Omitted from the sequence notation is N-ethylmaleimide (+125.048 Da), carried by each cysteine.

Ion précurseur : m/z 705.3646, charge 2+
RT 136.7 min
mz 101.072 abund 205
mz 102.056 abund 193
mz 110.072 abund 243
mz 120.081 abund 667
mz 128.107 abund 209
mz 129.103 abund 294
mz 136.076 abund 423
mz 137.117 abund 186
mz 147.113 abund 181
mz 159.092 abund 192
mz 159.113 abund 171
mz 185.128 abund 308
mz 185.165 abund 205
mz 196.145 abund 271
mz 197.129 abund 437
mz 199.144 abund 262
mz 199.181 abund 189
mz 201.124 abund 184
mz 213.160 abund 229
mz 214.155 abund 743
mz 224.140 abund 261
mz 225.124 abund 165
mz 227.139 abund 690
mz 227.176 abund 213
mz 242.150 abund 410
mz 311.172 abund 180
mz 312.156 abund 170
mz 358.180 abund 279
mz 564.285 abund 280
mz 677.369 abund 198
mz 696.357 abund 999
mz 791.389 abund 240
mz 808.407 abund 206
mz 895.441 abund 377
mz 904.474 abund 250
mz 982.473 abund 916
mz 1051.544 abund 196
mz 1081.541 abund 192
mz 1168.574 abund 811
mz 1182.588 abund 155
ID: QLSVSSMITFMR(+10)
Reliability: 0.99
Formula: C54[13C]6H102N12[15N]4O18S2
Calculated mass: 1408.7082 Da
Share of listed intensity explained: 58%
Neutral mass: 1408.715 Da
Explained peaks: 101.072 is a1, 120.081 is immonium F, 185.128 is y1, 201.124 is LS internal, 214.155 is a2, 224.140 is b2-H2O, 225.124 is b2-NH3, 242.150 is b2, 311.172 is b3-H2O, 312.156 is b3-NH3, 564.285 is y4, 677.369 is y5, 696.357 is prec-H2O^2, 791.389 is y6-NH3, 808.407 is y6, 895.441 is y7, 982.473 is y8, 1081.541 is y9, 1168.574 is y10

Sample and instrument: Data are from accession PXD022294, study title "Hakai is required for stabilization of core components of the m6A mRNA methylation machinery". Taxon: Drosophila melanogaster. Sample conditions: strain: S2R+; material: cells; silac mix: Hakai knockdown (heavy) vs lacZ control knockdown (light), forward. Enzyme used for proteolysis: trypsin. MS2 spectra: HCD, acquired on Q Exactive Plus.